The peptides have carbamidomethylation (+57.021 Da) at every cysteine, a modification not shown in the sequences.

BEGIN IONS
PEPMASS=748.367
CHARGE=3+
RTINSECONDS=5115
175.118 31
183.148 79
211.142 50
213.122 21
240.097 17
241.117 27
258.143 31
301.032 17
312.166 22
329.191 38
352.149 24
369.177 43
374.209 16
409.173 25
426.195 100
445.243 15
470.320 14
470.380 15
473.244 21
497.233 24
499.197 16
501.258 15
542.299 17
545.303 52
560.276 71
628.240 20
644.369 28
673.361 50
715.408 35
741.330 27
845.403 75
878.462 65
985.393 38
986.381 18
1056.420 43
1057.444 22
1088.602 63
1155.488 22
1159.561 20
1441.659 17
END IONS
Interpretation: MTHEELEDAVPLYAVGALER
Confidence: near certain, 99%
Precursor neutral mass: 2242.079 Da
Peak identities:
175.12	y1
352.15	b3-H2O
374.21	internal PLY
445.24	internal PLYA
499.20	b4
545.30	y5
628.24	b5
644.37	y6
715.41	y7
741.33	b6
878.46	y8
985.39	b8
1056.42	b9
1088.60	y10
1155.49	b10

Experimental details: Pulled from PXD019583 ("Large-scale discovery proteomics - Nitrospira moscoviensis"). Source organism: Nitrospira moscoviensis. Sample details: run type: fraction series; strain: M-1; genome: NZ_CP011801.1; material: cells; medium: NOB mineral salts medium with nitrite; setting: membrane bioreactor, steady state; extract: soluble protein fraction, high pH reversed-phase fractionated; fraction: high pH fraction 4. The digestion used trypsin. Data were collected on Q Exactive.